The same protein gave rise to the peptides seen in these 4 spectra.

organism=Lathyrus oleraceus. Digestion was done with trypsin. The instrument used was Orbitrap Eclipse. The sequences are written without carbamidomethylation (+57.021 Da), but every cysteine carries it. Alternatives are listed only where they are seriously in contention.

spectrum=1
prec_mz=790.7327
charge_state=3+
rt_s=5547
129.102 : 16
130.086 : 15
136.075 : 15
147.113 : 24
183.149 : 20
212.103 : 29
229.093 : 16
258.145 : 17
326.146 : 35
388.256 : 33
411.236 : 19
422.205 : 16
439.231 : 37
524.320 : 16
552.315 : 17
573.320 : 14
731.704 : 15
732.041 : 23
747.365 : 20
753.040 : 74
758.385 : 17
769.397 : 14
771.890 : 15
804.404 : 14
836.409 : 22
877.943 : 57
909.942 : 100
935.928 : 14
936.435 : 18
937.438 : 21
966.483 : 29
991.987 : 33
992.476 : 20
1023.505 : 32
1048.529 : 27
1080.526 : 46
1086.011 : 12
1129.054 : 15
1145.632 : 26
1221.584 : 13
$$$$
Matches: {"LPNNIFEM[+15.9949]SYPLREFDLQK": 0.99}
Ions assigned: y(1)-H2O at 129.102, y(1)-NH3 at 130.086, imm Y at 136.075, y(1) at 147.113, a(2) at 183.149, internal-PN at 212.103, internal-NN at 229.093, y(2)-NH3 at 258.145, internal-PNN at 326.146, y(3) at 388.256, a(4) at 411.236, b(4)-NH3 at 422.205, b(4) at 439.231, a(5) at 524.320, b(5) at 552.315, y(9) 2+ at 573.320, y(18) 3+ at 753.040, internal-PLREFD at 758.385, prec-CH4SO 3+ at 769.397, y(12) 2+ at 771.890, y(13)-CH4SO 2+ at 804.404, y(13) 2+ at 836.409, y(14)-CH4SO 2+ at 877.943, y(14) 2+ at 909.942, y(15) 2+ at 966.483, y(16) 2+ at 1023.505, y(17)-CH4SO 2+ at 1048.529, y(17) 2+ at 1080.526, y(18) 2+ at 1129.054, y(9) at 1145.632

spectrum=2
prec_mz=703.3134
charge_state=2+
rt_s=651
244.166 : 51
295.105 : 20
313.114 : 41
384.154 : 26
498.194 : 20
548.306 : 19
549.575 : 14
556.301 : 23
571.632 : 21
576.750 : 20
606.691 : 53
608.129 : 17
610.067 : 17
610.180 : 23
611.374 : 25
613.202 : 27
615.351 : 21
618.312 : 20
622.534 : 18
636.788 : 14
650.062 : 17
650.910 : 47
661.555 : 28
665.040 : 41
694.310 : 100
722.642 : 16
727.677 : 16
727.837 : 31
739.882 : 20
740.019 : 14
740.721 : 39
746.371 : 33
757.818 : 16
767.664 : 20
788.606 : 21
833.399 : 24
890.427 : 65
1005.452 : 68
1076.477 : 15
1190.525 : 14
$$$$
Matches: {"QSNADGSGAESSAPK": 0.99}
Ions assigned: y(2) at 244.166, b(3)-NH3 at 313.114, b(4)-NH3 at 384.154, b(5)-H2O at 498.194, y(6) at 618.312, prec-H2O 2+ at 694.310, y(8) at 746.371, y(9) at 833.399, y(10) at 890.427, y(11) at 1005.452, y(12) at 1076.477, y(13) at 1190.525

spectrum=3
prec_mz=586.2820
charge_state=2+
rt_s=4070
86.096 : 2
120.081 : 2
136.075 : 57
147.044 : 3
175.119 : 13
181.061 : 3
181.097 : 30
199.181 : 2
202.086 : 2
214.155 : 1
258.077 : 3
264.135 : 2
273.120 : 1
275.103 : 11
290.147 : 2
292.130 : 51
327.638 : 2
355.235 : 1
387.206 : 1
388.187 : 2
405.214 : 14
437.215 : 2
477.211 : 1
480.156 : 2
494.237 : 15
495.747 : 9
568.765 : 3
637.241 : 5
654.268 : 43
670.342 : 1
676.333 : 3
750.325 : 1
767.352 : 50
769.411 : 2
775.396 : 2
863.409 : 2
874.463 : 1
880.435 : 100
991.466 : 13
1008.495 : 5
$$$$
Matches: {"YQLLCGFDR": 0.99}
Ions assigned: imm L/I at 86.096, imm F at 120.081, imm Y at 136.075, y(1) at 175.119, a(2) at 264.135, y(2)-NH3 at 273.120, b(2)-NH3 at 275.103, y(2) at 290.147, b(2) at 292.130, y(5) 2+ at 327.638, internal-QLL at 355.235, b(3)-H2O at 387.206, b(3)-NH3 at 388.187, b(3) at 405.214, y(3) at 437.215, y(4)-NH3 at 477.211, internal-CGFD at 480.156, y(4) at 494.237, y(8)-H2O 2+ at 495.747, y(5)-NH3 at 637.241, y(5) at 654.268, y(6)-NH3 at 750.325, y(6) at 767.352, y(7)-NH3 at 863.409, y(7) at 880.435, y(8)-NH3 at 991.466, y(8) at 1008.495
Looks chimeric with: KDSPLEVIVVNDSGGVK (3+), giving b(6) at 670.342, y(7) at 676.333, b(7) at 769.411, y(8) at 775.396, y(9) at 874.463

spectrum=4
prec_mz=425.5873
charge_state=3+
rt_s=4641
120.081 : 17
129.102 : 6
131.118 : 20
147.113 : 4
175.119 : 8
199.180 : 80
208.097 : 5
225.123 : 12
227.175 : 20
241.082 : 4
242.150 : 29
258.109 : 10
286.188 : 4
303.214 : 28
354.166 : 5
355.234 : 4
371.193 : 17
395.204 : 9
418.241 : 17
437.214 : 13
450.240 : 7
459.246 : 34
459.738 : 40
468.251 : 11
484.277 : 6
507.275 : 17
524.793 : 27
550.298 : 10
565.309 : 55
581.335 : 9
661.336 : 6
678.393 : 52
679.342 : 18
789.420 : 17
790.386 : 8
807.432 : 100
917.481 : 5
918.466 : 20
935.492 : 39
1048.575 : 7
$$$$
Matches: {"IILQELFDRK": 0.99}
Ions assigned: imm F at 120.081, y(1)-H2O at 129.102, y(1) at 147.113, a(2) at 199.180, b(2) at 227.175, internal-LQ at 242.150, internal-QE at 258.109, y(2)-NH3 at 286.188, y(2) at 303.214, internal-ILQ at 355.234, internal-LQE at 371.193, y(3) at 418.241, y(7)-H2O 2+ at 459.246, y(7)-NH3 2+ at 459.738, y(7) 2+ at 468.251, internal-ILQE at 484.277, y(8) 2+ at 524.793, y(4) at 565.309, y(9) 2+ at 581.335, y(5) at 678.393, y(6)-H2O at 789.420, y(6) at 807.432, y(7)-H2O at 917.481, y(7)-NH3 at 918.466, y(7) at 935.492, y(8) at 1048.575

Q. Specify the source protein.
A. Protein RETICULATA-RELATED 1, chloroplastic (KIW84_056920, A0A9D5ALS9, Pisum sativum).

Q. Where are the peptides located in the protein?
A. IILQELFDRK (167-176), LPNNIFEMSYPLREFDLQK (321-339), YQLLCGFDR (403-411), QSNADGSGAESSAPK (496-510).

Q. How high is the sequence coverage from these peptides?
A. The covered part amounts to 53 of 526 residues (10%).